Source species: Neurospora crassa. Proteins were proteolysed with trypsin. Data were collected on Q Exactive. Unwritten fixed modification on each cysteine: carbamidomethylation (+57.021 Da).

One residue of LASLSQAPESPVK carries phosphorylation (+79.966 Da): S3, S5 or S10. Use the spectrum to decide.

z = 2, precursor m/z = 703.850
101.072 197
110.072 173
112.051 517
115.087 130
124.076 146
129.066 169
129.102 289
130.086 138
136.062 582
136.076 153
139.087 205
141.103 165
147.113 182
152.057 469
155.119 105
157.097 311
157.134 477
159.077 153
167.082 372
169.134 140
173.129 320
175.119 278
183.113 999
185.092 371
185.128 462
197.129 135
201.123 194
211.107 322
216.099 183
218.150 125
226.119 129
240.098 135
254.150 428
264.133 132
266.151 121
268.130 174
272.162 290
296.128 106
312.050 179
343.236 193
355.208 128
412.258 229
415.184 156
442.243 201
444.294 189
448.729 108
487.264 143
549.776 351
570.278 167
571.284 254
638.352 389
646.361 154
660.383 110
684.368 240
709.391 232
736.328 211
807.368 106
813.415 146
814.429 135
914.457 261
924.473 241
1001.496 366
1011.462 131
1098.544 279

The fragment evidence, y6 at 736.328 and y7 at 807.368, agrees with S10 but not with S5. b3 at 272.162, y6 at 736.328 and y7 at 807.368 will fit S10 but will not fit S3. The modification resides on S10; written in full, LASLSQAPES(ph)PVK.

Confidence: 0.99
Identified fragments:
m/z 101.072: imm(Q)
m/z 129.102: y1-H2O
m/z 130.086: y1-NH3
m/z 147.113: y1
m/z 157.134: a2
m/z 185.128: b2
m/z 254.150: b3-H2O
m/z 272.162: b3
m/z 343.236: y3
m/z 412.258: y4-H3PO4
m/z 638.352: y6-H3PO4
m/z 709.391: y7-H3PO4
m/z 736.328: y6
m/z 807.368: y7
m/z 924.473: y9-H3PO4